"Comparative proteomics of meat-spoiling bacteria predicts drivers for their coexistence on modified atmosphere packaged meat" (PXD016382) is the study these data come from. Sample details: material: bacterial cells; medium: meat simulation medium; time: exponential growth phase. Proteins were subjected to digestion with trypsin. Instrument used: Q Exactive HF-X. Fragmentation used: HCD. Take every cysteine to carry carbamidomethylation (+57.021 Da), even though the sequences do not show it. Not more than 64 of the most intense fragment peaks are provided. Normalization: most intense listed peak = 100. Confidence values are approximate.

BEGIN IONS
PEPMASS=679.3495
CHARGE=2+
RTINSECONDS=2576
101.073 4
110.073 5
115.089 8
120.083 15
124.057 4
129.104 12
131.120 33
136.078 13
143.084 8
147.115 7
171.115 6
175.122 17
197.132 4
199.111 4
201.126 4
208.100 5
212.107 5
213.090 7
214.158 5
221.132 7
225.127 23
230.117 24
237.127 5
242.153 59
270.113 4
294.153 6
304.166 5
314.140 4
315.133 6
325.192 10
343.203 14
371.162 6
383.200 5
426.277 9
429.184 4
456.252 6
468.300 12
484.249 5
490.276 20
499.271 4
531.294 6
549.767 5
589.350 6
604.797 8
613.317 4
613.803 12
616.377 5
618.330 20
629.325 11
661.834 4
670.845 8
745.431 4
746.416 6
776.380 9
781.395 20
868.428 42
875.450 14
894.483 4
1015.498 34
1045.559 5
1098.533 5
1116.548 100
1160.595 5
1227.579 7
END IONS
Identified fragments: 175.122: y1+; 304.166: y2+; 531.294: y4+; 618.330: y5+; 781.395: y6+; 868.428: y7+; 1015.498: y8+; 1116.548: y9+; 242.153: b2+; 343.203: b3+; 490.276: b4+; 1098.533: y9-H2O+; 549.767: y9-H2O++; 1227.579: y10-NH3+; 613.803: y10-H2O++; 225.127: b2-NH3+; 325.192: b3-H2O+; 214.158: a2+; 212.107: internal QT-H2O; 230.117: internal QT; 101.073: Q immonium; 120.083: F immonium; 136.078: Y immonium
Peptide call: IQTFSYSNIER (0.99)
PTMs: none | Error: +12.6 ppm | Bonds covered: 8 of 10 | From protein: ABC transporter ATP-binding protein/permease (MX635_11705, A0AAW8RHD1) | Position in protein: 95-105 | Organism: Carnobacterium divergens | Order not fixed by the main ion series: I1-Q2, N8-I9